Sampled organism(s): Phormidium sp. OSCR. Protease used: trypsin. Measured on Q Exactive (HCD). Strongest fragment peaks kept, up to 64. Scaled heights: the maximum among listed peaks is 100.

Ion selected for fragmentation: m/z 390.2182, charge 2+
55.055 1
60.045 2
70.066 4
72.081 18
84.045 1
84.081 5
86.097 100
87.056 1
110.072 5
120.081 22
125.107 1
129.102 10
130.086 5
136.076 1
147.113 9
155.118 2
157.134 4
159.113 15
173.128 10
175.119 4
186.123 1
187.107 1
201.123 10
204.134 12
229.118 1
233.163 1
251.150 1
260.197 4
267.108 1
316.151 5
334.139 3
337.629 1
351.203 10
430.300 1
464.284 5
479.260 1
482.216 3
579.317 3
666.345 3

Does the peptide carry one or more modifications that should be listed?
No reportable modification.

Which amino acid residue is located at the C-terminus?
Lysine, written K.

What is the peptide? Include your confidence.
LSDLFGK
Probability correct: 99%
Other candidates: none

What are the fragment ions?
86.097 -> L/I immonium; 120.081 -> F immonium; 204.134 -> y2; 173.128 -> a2; 351.203 -> y3; 201.123 -> b2; 129.102 -> y1-H2O; 147.113 -> y1; 84.081 -> K-NH3 immonium; 316.151 -> b3; 130.086 -> y1-NH3; 464.284 -> y4; 579.317 -> y5; 666.345 -> y6; 60.045 -> S immonium; 186.123 -> y2-H2O; 229.118 -> int. DL; 187.107 -> y2-NH3

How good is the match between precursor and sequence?
The error is -0.8 ppm relative to the theoretical m/z of 390.2185.

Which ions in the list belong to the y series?
y1, y2, y3, y4, y5 and y6.

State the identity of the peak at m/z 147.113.
At m/z 147.113 the ion is y1, which denotes the last residue (K), charge 1+.

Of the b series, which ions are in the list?
b2 and b3.